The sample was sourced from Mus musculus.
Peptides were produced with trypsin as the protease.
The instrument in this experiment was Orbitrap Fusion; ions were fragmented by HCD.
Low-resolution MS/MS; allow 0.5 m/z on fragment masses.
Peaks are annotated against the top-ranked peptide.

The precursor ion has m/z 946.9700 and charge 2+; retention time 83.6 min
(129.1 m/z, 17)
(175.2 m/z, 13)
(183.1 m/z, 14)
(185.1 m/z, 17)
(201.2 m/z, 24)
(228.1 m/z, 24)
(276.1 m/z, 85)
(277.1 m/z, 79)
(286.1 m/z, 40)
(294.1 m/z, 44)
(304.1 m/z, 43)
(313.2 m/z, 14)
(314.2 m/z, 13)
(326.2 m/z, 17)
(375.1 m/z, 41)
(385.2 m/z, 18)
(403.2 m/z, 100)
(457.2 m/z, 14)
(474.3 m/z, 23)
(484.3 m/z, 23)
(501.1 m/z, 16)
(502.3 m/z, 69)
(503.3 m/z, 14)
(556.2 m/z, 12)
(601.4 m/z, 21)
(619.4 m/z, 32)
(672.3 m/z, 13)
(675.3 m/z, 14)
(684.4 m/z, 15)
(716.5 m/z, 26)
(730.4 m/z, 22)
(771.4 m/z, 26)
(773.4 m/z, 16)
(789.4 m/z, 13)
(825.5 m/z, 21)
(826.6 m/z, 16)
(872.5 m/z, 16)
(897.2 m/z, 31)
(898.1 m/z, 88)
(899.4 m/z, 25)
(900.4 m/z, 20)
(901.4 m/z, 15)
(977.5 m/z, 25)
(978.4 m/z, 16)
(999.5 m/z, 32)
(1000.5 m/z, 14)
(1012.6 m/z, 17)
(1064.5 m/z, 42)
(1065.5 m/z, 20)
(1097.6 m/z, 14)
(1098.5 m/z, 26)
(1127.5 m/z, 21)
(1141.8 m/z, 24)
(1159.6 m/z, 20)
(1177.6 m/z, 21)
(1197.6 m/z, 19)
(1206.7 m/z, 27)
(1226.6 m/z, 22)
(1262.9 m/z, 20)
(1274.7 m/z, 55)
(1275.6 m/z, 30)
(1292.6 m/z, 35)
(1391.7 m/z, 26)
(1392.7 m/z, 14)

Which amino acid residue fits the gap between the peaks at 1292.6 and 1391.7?
That is a gap of 99.1, so it matches valine (V) (residue mass 99.1).

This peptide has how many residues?
The peptide has 17 residues.

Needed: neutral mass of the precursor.
1891.925 Da, where the mass equals 2 times (m/z − 1.00728).

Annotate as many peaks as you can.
{"294.1": "y(2) +QF", "619.4": "y(5) +PEV", "977.5": "y(8) +KDD", "1064.5": "y(9) +S", "1177.6": "y(10) +I", "1292.6": "y(11) +D", "1391.7": "y(12) +V", "201.2": "b(2) +VT", "304.1": "b(3) +C", "403.2": "b(4) +V", "502.3": "b(5) +V", "601.4": "b(6) +V", "716.5": "b(7) +D", "1159.6": "b(11)", "1274.7": "b(12) +D", "183.1": "b(2)-H2O", "286.1": "b(3)-H2O", "385.2": "b(4)-H2O", "484.3": "b(5)-H2O", "276.1": "a(3)", "474.3": "a(5)", "375.1": "y(3)-H2O or a(4)", "503.3": "b(5) iso1", "978.4": "y(8) iso1", "1065.5": "y(9) iso1", "1275.6": "b(12) iso1", "1392.7": "y(12) iso1"}

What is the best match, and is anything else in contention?
VTCVVVDISKDDPEVQF
Reliability: secure

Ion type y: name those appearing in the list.
y2, y5, y8, y9, y10, y11 and y12.

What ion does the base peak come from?
m/z 403.2, ion b(4), the first 4 residues (VTCV), charge 1+.

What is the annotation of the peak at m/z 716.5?
The ion observed at m/z 716.5 is b(7). It represents the first 7 residues (VTCVVVD), charge 1+.